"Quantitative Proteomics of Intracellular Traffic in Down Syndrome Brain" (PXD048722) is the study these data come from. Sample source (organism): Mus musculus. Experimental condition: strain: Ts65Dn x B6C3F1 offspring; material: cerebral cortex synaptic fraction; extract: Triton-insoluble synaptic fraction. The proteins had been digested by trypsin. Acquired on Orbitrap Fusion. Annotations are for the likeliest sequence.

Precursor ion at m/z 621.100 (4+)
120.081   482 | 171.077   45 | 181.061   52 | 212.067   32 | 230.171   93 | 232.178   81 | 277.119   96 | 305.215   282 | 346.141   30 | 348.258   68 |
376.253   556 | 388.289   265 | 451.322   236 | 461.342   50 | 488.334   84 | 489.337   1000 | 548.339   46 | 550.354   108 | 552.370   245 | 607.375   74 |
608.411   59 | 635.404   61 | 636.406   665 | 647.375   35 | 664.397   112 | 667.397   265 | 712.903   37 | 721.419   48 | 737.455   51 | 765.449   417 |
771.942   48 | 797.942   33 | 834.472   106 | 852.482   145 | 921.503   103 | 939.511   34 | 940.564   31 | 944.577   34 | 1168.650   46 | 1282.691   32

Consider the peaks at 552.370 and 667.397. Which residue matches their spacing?
It works out to 115.027, which fits aspartate (D) (residue mass 115.027).

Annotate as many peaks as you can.
451.32 -> y(1), 552.37 -> y(2), 667.40 -> y(3), 550.35 -> y(4)++, 607.38 -> y(5)++, 664.40 -> y(6)++, 721.42 -> y(7)++, 771.94 -> y(8)++, 376.25 -> b(1), 489.34 -> b(2), 636.41 -> b(3), 765.45 -> b(4), 852.48 -> b(5), 939.51 -> b(6), 712.90 -> y(7)-NH3++, 834.47 -> b(5)-H2O, 921.50 -> b(6)-H2O, 348.26 -> a(1), 461.34 -> a(2), 608.41 -> a(3), 737.46 -> a(4), 277.12 -> int(FE), 548.34 -> int(K(tmtpro)D), 120.08 -> imm(F), 305.22 -> whole tag

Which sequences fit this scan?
{"(tmtpro)-ALFESSTNNNK(tmtpro)DTK(tmtpro)": "99%"}

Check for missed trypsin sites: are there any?
Missed cleavages: 1; C-terminal to K11.

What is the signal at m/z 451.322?
At m/z 451.322 the ion is y(1), which denotes the last residue (K), charge 1+.

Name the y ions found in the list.
y1, y2, y3, y4, y5, y6, y7 and y8.